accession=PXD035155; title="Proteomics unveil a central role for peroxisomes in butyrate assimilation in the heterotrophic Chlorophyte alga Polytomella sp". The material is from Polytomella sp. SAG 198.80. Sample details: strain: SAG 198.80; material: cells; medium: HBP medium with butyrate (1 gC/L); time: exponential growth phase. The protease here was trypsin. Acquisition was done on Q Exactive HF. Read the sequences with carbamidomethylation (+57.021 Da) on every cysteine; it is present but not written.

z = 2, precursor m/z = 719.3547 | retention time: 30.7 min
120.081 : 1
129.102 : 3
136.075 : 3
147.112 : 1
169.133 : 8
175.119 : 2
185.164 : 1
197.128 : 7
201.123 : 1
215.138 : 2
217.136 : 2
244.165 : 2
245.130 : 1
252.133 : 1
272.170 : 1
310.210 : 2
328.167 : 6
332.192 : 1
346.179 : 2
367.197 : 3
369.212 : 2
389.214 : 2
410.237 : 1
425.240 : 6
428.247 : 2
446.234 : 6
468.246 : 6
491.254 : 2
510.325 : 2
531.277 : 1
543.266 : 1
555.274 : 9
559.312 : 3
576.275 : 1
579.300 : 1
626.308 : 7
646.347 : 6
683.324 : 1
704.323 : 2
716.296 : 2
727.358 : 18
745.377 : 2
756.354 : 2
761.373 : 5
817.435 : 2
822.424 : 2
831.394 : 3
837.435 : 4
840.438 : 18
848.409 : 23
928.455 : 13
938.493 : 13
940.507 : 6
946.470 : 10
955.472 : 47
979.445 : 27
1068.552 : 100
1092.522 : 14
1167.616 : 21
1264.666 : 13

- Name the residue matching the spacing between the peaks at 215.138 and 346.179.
  The distance between the peaks is 131.041, which fits the residue mass of methionine (M), 131.040.

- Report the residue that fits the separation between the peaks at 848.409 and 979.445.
  The observed gap, 131.036, agrees with the residue mass of methionine (M), 131.040.

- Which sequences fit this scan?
  LTMLMSDSLGGNAK [secure]

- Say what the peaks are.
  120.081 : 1 [none]
129.102 : 3 [y1-H2O]
136.075 : 3 [none]
147.112 : 1 [y1]
169.133 : 8 [none]
175.119 : 2 [none]
185.164 : 1 [none]
197.128 : 7 [b2-H2O]
201.123 : 1 [y2-NH3]
215.138 : 2 [b2]
217.136 : 2 [none]
244.165 : 2 [none]
245.130 : 1 [none]
252.133 : 1 [none]
272.170 : 1 [none]
310.210 : 2 [none]
328.167 : 6 [b3-H2O]
332.192 : 1 [y3]
346.179 : 2 [b3]
367.197 : 3 [none]
369.212 : 2 [none]
389.214 : 2 [y4]
410.237 : 1 [none]
425.240 : 6 [none]
428.247 : 2 [none]
446.234 : 6 [y5]
468.246 : 6 [none]
491.254 : 2 [none]
510.325 : 2 [none]
531.277 : 1 [none]
543.266 : 1 [none]
555.274 : 9 [none]
559.312 : 3 [y6]
576.275 : 1 [none]
579.300 : 1 [none]
626.308 : 7 [none]
646.347 : 6 [y7]
683.324 : 1 [none]
704.323 : 2 [none]
716.296 : 2 [none]
727.358 : 18 [none]
745.377 : 2 [none]
756.354 : 2 [none]
761.373 : 5 [y8]
817.435 : 2 [none]
822.424 : 2 [none]
831.394 : 3 [none]
837.435 : 4 [none]
840.438 : 18 [none]
848.409 : 23 [y9]
928.455 : 13 [none]
938.493 : 13 [none]
940.507 : 6 [none]
946.470 : 10 [none]
955.472 : 47 [none]
979.445 : 27 [y10]
1068.552 : 100 [none]
1092.522 : 14 [y11]
1167.616 : 21 [none]
1264.666 : 13 [none]